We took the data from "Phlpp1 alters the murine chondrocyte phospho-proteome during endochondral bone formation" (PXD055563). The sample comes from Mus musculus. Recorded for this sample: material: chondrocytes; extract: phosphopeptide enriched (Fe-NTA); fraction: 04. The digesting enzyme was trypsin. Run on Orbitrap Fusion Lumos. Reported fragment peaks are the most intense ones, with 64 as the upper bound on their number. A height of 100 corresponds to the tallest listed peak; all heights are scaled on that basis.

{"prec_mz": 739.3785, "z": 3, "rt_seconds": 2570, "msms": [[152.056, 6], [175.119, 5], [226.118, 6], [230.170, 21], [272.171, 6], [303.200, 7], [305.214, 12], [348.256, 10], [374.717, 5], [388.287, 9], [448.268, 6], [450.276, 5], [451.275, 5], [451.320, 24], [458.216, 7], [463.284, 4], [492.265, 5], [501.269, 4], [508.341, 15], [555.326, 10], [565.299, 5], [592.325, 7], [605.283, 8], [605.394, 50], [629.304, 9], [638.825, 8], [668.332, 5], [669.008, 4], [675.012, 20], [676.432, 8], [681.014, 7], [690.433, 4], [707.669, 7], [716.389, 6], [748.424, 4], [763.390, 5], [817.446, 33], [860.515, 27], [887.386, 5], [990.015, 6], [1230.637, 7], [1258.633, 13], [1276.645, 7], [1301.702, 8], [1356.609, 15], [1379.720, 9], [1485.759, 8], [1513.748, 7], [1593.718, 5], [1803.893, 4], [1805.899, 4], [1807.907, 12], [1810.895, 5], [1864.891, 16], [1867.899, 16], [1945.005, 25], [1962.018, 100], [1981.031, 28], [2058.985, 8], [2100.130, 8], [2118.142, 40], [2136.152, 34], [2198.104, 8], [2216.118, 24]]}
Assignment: [TMTpro]-SAERS[Phospho]PSQEPSAPGK[TMTpro], 0.98
Molecular formula: C78[13C]14H153N22[15N]4O34P
Calculated monoisotopic mass: 2215.1131 Da
Mass error: +0.2 ppm
Matched intensity: 37%
Backbone bonds with an ion: 9 of 14
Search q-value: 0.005
Observed mass: 2215.114 Da
Order not fixed by the main ion series: S1-A2, P6-E9, P10-S11
Matched peaks: 605.394 (y3) | 817.446 (b5-H3PO4) | 860.515 (y6) | 451.320 (y1) | 2216.118 (parent) | 1356.609 (b9) | 508.341 (y2) | 1258.633 (b9-H3PO4) | 305.214 (cleaved tag) | 676.432 (y4) | 605.283 (b8-H2O²⁺) | 1301.702 (y10) | 1513.748 (b12-H3PO4) | 303.200 (y3²⁺) | 458.216 (b5²⁺) | 592.325 (b3) | 226.118 (int(APG)) | 565.299 (b8-H3PO4²⁺) | 374.717 (b4²⁺) | 1593.718 (b12-H2O) | 501.269 (b7-H3PO4²⁺) | 748.424 (b4) | 463.284 (b2)